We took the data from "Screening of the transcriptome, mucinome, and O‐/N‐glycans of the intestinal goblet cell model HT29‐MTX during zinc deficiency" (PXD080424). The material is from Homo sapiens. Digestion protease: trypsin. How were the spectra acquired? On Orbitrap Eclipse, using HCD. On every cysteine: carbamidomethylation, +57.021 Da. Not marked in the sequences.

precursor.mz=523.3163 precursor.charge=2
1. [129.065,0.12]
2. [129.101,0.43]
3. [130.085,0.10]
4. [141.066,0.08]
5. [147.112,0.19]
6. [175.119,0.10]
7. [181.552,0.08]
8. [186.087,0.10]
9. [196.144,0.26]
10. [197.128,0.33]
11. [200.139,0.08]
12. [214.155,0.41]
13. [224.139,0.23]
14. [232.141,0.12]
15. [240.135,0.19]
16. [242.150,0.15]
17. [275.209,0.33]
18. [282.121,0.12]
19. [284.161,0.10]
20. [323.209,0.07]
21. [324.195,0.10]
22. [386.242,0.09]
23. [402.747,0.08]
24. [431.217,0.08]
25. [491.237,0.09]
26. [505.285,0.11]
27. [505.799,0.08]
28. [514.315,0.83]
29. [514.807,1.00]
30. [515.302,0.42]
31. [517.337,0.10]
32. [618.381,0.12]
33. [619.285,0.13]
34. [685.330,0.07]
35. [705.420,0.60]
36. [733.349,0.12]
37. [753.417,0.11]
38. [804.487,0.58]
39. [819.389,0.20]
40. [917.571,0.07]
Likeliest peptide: QLVSTLEKK, secure
Modifications: none | Formula: C46H84N12O15 | Precursor error: +0.1 ppm | Matched intensity: 66% | Cleavages seen: 7 of 8 | Protein match: Myosin-14 (MYH14, Q7Z406) | Protein positions: 1458-1466 | Organism: Homo sapiens | Precursor neutral mass: 1044.618 Da | Residues the ladder does not order: L6-E7
Fragment assignments:
514.807  precursor-17^2
514.315  precursor-18^2
705.420  y6
804.487  y7
129.101  y1-18
214.155  a2
275.209  y2
224.139  b2-18
147.112  y1
242.150  b2
618.381  y5
753.417  b7-18
324.195  b3-17
517.337  y4
130.085  y1-17
386.242  y3-18
431.217  int STLE
402.747  y7^2
917.571  y8
323.209  b3-18